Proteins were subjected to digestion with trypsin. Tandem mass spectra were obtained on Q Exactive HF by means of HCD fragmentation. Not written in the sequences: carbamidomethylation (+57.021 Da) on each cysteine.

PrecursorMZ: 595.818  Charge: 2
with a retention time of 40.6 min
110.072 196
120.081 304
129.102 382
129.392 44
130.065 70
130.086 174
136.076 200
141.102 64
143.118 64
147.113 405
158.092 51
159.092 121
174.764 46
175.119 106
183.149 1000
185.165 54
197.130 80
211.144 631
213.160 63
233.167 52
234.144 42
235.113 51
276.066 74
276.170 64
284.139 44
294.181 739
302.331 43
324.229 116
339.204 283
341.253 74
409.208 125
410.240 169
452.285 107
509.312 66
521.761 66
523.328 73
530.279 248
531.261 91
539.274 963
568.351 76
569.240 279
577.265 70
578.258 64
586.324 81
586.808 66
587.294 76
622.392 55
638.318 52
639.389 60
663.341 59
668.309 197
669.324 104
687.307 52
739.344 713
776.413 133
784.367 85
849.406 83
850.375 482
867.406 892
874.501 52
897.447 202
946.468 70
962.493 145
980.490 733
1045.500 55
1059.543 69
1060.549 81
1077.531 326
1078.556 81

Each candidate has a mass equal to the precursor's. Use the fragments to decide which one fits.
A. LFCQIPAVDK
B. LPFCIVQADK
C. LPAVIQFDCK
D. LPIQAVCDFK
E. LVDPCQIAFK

Answer: D

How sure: 99%
Marked peaks:
a2	183.149
y9^2	539.274
y7	867.406
y2	294.181
y8	980.490
y6	739.344
b2	211.144
y7-NH3	850.375
y1	147.113
y1-H2O	129.102
y9	1077.531
Imm-F	120.081
int PIQ	339.204
y4	569.240
b8	897.447
y5	668.309
y1-NH3	130.086
int PIQA	410.240
y3	409.208
b3	324.229
b4	452.285
y7-H2O	849.406
y9-H2O+i	1060.549
prec-NH3^2	587.294
int CD	276.066
b5	523.328
y9-H2O	1059.543
prec-H2O^2	586.808
int PIQAV	509.312
y2-H2O	276.170
b6	622.392